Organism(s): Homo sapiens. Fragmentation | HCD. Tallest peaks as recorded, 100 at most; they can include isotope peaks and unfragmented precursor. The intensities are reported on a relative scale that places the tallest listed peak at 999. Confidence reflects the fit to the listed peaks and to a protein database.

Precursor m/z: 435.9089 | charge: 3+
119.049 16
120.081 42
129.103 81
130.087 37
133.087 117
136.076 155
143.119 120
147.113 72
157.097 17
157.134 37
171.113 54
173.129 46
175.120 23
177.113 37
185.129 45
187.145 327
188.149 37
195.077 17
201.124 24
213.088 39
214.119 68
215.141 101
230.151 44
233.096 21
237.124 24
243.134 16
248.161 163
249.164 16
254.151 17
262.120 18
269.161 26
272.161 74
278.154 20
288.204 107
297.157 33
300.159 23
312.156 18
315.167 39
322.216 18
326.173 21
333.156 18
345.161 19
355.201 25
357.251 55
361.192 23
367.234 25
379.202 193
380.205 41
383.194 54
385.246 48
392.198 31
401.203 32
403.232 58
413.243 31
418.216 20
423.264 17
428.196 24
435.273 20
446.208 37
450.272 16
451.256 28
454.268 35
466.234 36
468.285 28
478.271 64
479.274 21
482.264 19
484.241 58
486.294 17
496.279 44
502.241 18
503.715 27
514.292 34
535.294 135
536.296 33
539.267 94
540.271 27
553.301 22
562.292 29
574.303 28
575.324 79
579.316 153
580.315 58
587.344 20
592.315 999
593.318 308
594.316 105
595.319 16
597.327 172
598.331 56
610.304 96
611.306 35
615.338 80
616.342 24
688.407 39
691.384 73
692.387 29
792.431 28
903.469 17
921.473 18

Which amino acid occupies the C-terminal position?
K, lysine.

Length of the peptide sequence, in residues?
Residues: 13.

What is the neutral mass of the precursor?
The expression (m/z − 1.00728) × 3 evaluates to 1304.705 Da.

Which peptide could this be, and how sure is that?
{"TLGIETVGGVMTK": 0.99}

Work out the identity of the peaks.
{"129.10": "y1-H2O+", "130.09": "y1-NH3+", "143.12": "LG-CO internal", "147.11": "y1+", "157.10": "VG internal", "171.11": "LG internal", "173.13": "TV-CO internal", "187.15": "a2+", "188.15": "a2+ 13C", "201.12": "TV internal", "214.12": "VGG internal", "215.14": "b2+", "230.15": "y2-H2O+", "233.10": "MT internal", "243.13": "IE internal", "248.16": "y2+", "249.16": "y2+ 13C", "254.15": "b3-H2O+", "272.16": "b3+", "300.16": "GIE internal", "315.17": "TVGG internal", "345.16": "GGVM internal", "357.25": "a4+", "361.19": "y3-H2O+", "367.23": "b4-H2O+", "379.20": "y3+", "380.21": "y3+ 13C", "385.25": "b4+", "401.20": "GIET internal", "413.24": "LGIE internal", "478.27": "y4+", "479.27": "y4+ 13C", "486.29": "a5+", "496.28": "b5-H2O+", "514.29": "b5+", "535.29": "y5+", "536.30": "y5+ 13C", "574.30": "y6-H2O+", "587.34": "a6+", "592.32": "y6+", "593.32": "y6+ 13C", "594.32": "y6+ 13C2", "595.32": "y6+ 13C3", "597.33": "b6-H2O+", "598.33": "b6-H2O+ 13C", "615.34": "b6+", "616.34": "b6+ 13C", "691.38": "y7+", "692.39": "y7+ 13C", "792.43": "y8+", "903.47": "y9-H2O+", "921.47": "y9+"}

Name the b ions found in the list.
b2, b3, b4, b5 and b6.

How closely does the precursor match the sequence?
The calculated m/z is 435.9076, so the error is +3.0 ppm.

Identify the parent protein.
Endoplasmic reticulum chaperone BiP (HSPA5, P11021), residues 423 to 435.